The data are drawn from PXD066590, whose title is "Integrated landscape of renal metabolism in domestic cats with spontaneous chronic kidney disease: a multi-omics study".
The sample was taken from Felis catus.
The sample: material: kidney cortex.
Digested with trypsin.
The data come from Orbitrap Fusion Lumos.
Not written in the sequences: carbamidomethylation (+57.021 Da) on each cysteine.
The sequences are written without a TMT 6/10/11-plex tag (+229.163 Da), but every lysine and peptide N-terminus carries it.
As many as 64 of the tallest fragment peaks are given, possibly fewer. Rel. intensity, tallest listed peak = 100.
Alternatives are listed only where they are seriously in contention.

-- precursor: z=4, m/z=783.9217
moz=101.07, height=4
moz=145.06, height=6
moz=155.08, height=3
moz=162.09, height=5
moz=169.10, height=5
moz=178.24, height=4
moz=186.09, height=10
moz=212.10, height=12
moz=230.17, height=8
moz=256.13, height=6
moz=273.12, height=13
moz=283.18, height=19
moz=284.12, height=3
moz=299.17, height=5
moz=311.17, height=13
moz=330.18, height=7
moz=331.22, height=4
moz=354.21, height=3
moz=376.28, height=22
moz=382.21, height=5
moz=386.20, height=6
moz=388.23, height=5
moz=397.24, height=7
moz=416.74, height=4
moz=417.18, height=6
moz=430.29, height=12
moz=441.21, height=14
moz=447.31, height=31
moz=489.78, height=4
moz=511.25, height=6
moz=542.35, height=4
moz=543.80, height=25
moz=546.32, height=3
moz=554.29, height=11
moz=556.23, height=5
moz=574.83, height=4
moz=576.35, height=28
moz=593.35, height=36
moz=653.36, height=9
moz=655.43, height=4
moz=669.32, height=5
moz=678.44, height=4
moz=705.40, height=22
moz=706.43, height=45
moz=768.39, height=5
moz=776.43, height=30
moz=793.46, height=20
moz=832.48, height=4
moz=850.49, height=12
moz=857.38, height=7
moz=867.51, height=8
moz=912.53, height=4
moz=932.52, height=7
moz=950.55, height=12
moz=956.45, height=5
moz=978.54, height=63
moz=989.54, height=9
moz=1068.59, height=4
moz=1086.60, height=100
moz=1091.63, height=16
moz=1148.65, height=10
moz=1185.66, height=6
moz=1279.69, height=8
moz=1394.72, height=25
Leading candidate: TVYISGQIGMDPASGQLVPGGVAEEAK (very high)
Modifications: only the fixed ones
Chemical formula: C132[13C]8H228N32[15N]2O44S
Calculated monoisotopic mass: 3131.6578 Da
Share of listed intensity explained: 85%
Cleavages seen: 20 of 26
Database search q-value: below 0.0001
Neutral mass: 3131.658 Da
Fragment matches:
mz,ion
376.28,y1
447.31,y2
576.35,y3
705.40,y4
776.43,y5
932.52,y7
989.54,y8
1086.60,y9
543.80,y9++
1185.66,y10
331.22,b1
430.29,b2
593.35,b3
706.43,b4
793.46,b5
850.49,b6
978.54,b7
1091.63,b8
1148.65,b9
1279.69,b10
1394.72,b11
1068.59,y9-H2O
832.48,b6-H2O
678.44,a4
950.55,a7
145.06,int. SG
155.08,int. PG
169.10,int. PA
186.09,int. GQ
212.10,int. PGG
256.13,int. PAS
273.12,int. SGQ
284.12,int. DPA
299.17,int. GQI
311.17,int. VPGG
382.21,int. PGGVA
386.20,int. ISGQ
417.18,int. IGMD
441.21,int. PASGQ
511.25,int. PGGVAE
554.29,int. PASGQL
101.07,immonium Q
230.17,whole tag